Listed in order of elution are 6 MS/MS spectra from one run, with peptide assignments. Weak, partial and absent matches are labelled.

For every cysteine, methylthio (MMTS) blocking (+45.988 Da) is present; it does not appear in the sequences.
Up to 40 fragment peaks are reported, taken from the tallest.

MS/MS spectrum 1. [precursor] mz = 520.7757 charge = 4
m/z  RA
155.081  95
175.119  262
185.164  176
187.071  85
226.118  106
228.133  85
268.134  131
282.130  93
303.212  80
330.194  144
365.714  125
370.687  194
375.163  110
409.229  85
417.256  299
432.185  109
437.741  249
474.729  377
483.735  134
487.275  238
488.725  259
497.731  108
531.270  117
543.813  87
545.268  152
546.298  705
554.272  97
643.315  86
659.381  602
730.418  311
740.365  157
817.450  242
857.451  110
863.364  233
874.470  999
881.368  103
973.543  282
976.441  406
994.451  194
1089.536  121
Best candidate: EAKDHGEGGIIVGSALENKR
Match confidence: secure
Source protein: Orotate phosphoribosyltransferase 1 (URA5, P13298)
Ion assignments:
| m/z | ion |
|---|---|
| 175.119 | y(1) |
| 187.071 | internal GE |
| 228.133 | internal GGI |
| 282.130 | b(5)-H2O++ |
| 303.212 | y(2) |
| 330.194 | y(5)++ |
| 365.714 | y(6)++ |
| 375.163 | b(7)-H2O++ |
| 409.229 | y(7)++ |
| 417.256 | y(3) |
| 432.185 | b(9)-H2O++ |
| 437.741 | y(8)++ |
| 487.275 | y(9)++ |
| 488.725 | b(10)-H2O++ |
| 497.731 | b(10)++ |
| 543.813 | y(10)++ |
| 545.268 | b(11)-H2O++ |
| 546.298 | y(4) |
| 554.272 | b(11)++ |
| 659.381 | y(5) |
| 730.418 | y(6) |
| 817.450 | y(7) |
| 857.451 | y(8)-NH3 |
| 863.364 | b(9)-H2O |
| 874.470 | y(8) |
| 881.368 | b(9) |
| 973.543 | y(9) |
| 976.441 | b(10)-H2O |
| 994.451 | b(10) |
| 1089.536 | b(11)-H2O |

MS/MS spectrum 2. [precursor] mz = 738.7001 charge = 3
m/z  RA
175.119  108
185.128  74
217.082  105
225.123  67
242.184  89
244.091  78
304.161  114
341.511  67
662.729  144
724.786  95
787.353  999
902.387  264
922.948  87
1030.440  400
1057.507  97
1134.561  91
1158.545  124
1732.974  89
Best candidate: [Acetyl]-SLKEEQVSIKQDPEQEER
Match confidence: probable
Source protein: Cell division control protein 3 (CDC3, P32457)
Ion assignments:
| m/z | ion |
|---|---|
| 175.119 | y(1) |
| 225.123 | b(2)-H2O |
| 242.184 | internal LK |
| 244.091 | internal QD |
| 304.161 | y(2) |
| 787.353 | y(6) |
| 902.387 | y(7) |
| 1030.440 | y(8) |
| 1158.545 | y(9) |

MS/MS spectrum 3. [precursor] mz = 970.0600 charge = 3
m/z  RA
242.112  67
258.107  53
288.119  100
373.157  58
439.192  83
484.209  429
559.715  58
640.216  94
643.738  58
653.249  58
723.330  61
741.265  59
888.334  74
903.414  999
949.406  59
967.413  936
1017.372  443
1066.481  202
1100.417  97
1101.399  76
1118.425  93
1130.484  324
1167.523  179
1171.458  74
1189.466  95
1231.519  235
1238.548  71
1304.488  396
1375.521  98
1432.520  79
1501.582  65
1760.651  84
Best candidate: [Acetyl]-SDEEHTFETADAGSSATYPM[Oxidation]QCSALR
Match confidence: probable
Source protein: Eukaryotic translation initiation factor 5A-1 (HYP2, P23301)
Ion assignments:
| m/z | ion |
|---|---|
| 258.107 | internal ADA |
| 288.119 | internal TAD |
| 484.209 | y(8)++ |
| 559.715 | b(9)++ |
| 640.216 | b(5) |
| 643.738 | b(11)-H2O++ |
| 723.330 | y(6) |
| 741.265 | b(6) |
| 888.334 | b(7) |
| 903.414 | y(8)-CH4SO |
| 949.406 | y(8)-H2O |
| 967.413 | y(8) |
| 1017.372 | b(8) |
| 1066.481 | y(9)-CH4SO |
| 1100.417 | b(9)-H2O |
| 1118.425 | b(9) |
| 1130.484 | y(9) |
| 1167.523 | y(10)-CH4SO |
| 1171.458 | b(10)-H2O |
| 1189.466 | b(10) |
| 1231.519 | y(10) |
| 1304.488 | b(11) |
| 1375.521 | b(12) |
| 1501.582 | b(14)-H2O |

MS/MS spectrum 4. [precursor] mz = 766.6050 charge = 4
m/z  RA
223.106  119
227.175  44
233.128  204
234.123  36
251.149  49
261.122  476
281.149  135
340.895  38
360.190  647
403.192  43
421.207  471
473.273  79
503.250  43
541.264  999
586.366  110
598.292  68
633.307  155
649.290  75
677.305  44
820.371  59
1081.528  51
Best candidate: KSGSNEEHKDGQPLM[Oxidation]LMNSAMNVQPTGF
Match confidence: outside chance
Alternatives: KSGSNEEHKDGQPLMLM[Oxidation]NSAMNVQPTGF [outside chance]; KSGSNEEHKDGQPLMLMNSAM[Oxidation]NVQPTGF [outside chance]
Positional isomers that this scan does not fully resolve.
Ion assignments, assuming the first:
| m/z | ion |
|---|---|
| 223.106 | y(2) |
| 360.190 | b(4) |
| 403.192 | y(4)-H2O |
| 421.207 | y(4) |
| 503.250 | b(14)+++ |
| 649.290 | b(12)++ |

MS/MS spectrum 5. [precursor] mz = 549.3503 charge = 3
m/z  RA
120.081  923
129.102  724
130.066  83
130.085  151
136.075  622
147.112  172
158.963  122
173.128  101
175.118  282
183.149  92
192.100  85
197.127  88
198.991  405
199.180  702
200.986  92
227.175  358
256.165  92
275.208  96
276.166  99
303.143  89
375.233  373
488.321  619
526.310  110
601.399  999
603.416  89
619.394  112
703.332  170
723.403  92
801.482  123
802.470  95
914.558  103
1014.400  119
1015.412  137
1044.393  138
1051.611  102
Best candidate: ILAALLHIGNIEIKK
Match confidence: probable
Source protein: Myosin-2 (MYO2, P19524)
Ion assignments:
| m/z | ion |
|---|---|
| 129.102 | y(1)-H2O |
| 130.085 | y(1)-NH3 |
| 147.112 | y(1) |
| 199.180 | a(2) |
| 227.175 | b(2) |
| 256.165 | internal LAA |
| 275.208 | y(2) |
| 526.310 | y(9)++ |
| 801.482 | y(7) |
| 914.558 | y(8) |
| 1051.611 | y(9) |

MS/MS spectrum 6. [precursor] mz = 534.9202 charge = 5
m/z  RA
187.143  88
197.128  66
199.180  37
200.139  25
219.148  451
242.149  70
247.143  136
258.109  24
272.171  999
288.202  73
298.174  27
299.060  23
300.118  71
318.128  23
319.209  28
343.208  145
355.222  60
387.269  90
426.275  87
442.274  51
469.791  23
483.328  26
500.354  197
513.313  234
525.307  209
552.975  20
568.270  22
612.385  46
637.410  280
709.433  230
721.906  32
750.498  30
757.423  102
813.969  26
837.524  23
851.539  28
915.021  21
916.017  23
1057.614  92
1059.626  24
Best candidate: FVLQKLLTTIADAAKGYKPVAVPAR
Match confidence: secure
Source protein: Pyruvate decarboxylase isozyme 1 (PDC1, P06169)
Ion assignments:
| m/z | ion |
|---|---|
| 219.148 | a(2) |
| 247.143 | b(2) |
| 258.109 | internal ADA |
| 343.208 | y(3) |
| 355.222 | y(7)++ |
| 442.274 | y(4) |
| 483.328 | internal LQKL |
| 513.313 | y(5) |
| 612.385 | y(6) |
| 709.433 | y(7) |
| 721.906 | y(14)++ |
| 757.423 | y(15)++ |
| 813.969 | y(16)++ |
| 837.524 | y(8) |
| 915.021 | y(18)++ |
| 1057.614 | y(10) |

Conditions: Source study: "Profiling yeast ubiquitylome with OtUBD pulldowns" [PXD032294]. Sample organism: Saccharomyces cerevisiae. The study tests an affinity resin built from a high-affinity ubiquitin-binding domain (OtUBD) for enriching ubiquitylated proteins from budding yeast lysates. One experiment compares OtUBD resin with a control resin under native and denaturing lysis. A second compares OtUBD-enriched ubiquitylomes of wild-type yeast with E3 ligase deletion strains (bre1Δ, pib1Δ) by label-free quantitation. The sample: material: whole cell lysate, affinity pulldown eluate; medium: YPD; time: mid-exponential phase. Proteins were proteolysed with trypsin. Instrument for these spectra: Q Exactive.